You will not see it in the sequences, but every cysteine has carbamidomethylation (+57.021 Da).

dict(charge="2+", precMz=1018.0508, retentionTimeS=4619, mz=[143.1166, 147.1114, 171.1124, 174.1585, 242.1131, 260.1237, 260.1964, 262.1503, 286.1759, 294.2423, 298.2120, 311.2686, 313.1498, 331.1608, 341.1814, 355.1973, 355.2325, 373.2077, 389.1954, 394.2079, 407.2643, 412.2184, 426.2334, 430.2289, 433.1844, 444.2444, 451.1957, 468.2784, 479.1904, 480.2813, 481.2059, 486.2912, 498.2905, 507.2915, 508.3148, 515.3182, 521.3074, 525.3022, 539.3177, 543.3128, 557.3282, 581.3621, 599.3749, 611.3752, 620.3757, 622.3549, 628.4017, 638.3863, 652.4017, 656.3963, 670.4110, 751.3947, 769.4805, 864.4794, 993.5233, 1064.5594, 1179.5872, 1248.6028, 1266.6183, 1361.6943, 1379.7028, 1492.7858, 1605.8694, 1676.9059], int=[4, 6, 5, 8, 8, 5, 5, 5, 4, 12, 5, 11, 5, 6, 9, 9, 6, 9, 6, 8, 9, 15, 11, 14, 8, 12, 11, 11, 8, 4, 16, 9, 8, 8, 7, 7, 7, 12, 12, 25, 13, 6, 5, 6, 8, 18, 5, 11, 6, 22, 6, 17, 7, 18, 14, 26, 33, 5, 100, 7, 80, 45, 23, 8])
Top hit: AVSTALLLSDAELENTFIK
Match probability: 99%
Modified residues: none | Monoisotopic mass: 2034.0885 Da | Error: -0.7 ppm | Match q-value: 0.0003 | Source protein: RRM domain-containing protein (CAALFM_C504470CA, Q5AK88) | Residues: 52-70 | Organism: Candida albicans | Precursor neutral mass: 2034.087 Da
Interpreted peaks:
ion	m/z
a2	143.1166
y1	147.1114
b2	171.1124
internal STA-H2O	242.1131
internal STA	260.1237
y2	260.1964
internal TAL	286.1759
internal ALL	298.2120
b4-H2O	341.1814
internal STAL	373.2077
y3	407.2643
b5-H2O	412.2184
b5	430.2289
y4	508.3148
a6	515.3182
b6-H2O	525.3022
b6	543.3128
y5	622.3549
a7	628.4017
b7-H2O	638.3863
b7	656.3963
y6	751.3947
b8	769.4805
y7	864.4794
y8	993.5233
y9	1064.5594
y10	1179.5872
y11-H2O	1248.6028
y11	1266.6183
y12-H2O	1361.6943
y12	1379.7028
y13	1492.7858
y14	1605.8694
y15	1676.9059

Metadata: Sample species: Candida albicans. Recorded for this sample: strain: SC5314; material: biofilm-derived extracellular vesicles; medium: RPMI 1640 with HEPES; time: 48 h biofilm growth. The proteins were cleaved with trypsin. Mass spectrometer: Q Exactive HF.